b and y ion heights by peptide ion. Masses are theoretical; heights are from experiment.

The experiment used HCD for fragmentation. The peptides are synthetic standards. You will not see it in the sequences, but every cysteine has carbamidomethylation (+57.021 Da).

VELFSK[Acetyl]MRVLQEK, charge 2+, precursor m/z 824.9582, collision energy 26
147.113 18 y1+
229.118 64 b2+
276.155 27 y2+
342.202 41 b3+
404.214 13 y3+
489.271 4 b4+
517.298 7 y4+
580.826 6 y9++
654.361 43 y10++
710.903 100 y11++
746.408 5 b6+
751.905 7 b12++
772.468 18 y6+
775.424 33 y12++
903.508 23 y7+
1033.550 6 b8+
1073.614 5 y8+
1132.618 19 b9+
1160.646 46 y9+
1245.702 39 b10+
1307.714 35 y10+
1373.761 37 b11+
1420.798 15 y11+
1502.804 22 b12+

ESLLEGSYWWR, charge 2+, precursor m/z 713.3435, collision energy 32
175.119 12 y1+
217.082 16 b2+
330.166 21 b3+
361.198 12 y2+
443.250 4 b4+
547.278 13 y3+
710.341 12 y4+
797.373 12 y5+
854.394 100 y6+
983.437 93 y7+
1096.521 42 y8+
1209.605 6 y9+

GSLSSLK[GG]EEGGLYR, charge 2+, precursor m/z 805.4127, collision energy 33
145.061 5 b2+
175.119 15 y1+
258.145 6 b3+
338.182 11 y2+
345.177 9 b4+
432.209 3 b5+
451.266 5 y3+
508.288 9 y4+
533.270 17 y8++
545.293 4 b6+
565.309 47 y5+
589.812 7 y9++
633.328 6 y10++
676.844 8 y11++
694.352 47 y6+
733.386 3 y12++
776.902 2 y13++
787.431 6 b7+
823.394 100 y7+
916.473 2 b8+
1045.516 2 b9+
1065.532 92 y8+
1178.616 35 y9+
1265.648 48 y10+
1352.680 39 y11+

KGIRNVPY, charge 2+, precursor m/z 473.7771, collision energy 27
182.081 9 y1+
186.124 1 b2+
279.134 100 y2+
334.714 12 b6++
378.202 1 y3+
383.240 31 b7++
455.309 2 b4+
569.352 6 b5+
648.346 4 y5+
668.420 72 b6+
761.430 5 y6+
818.452 45 y7+

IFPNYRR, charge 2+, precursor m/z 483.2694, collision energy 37
175.119 48 y1+
261.160 6 b2+
304.667 2 y4++
331.220 1 y2+
353.193 100 y5++
426.727 39 y6++
494.283 3 y3+
608.326 5 y4+
705.379 36 y5+
852.448 3 y6+

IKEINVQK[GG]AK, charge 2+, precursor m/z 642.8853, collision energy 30
147.113 7 y1+
218.150 8 y2+
242.186 27 b2+
371.229 30 b3+
460.288 15 y3+
484.313 6 b4+
569.833 1 b9++
586.343 79 y9++
588.346 21 y4+
598.356 3 b5+
687.415 16 y5+
697.424 6 b6+
801.458 49 y6+
825.483 3 b7+
914.542 47 y7+
1043.584 100 y8+
1067.621 3 b8+
1138.658 4 b9+
1171.679 4 y9+

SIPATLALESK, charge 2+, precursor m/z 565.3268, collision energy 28
201.123 6 b2+
234.145 3 y2+
465.269 100 y9++
476.271 2 y4+
547.309 4 y5+
660.393 3 y6+
761.440 11 y7+
832.477 5 y8+
929.530 26 y9+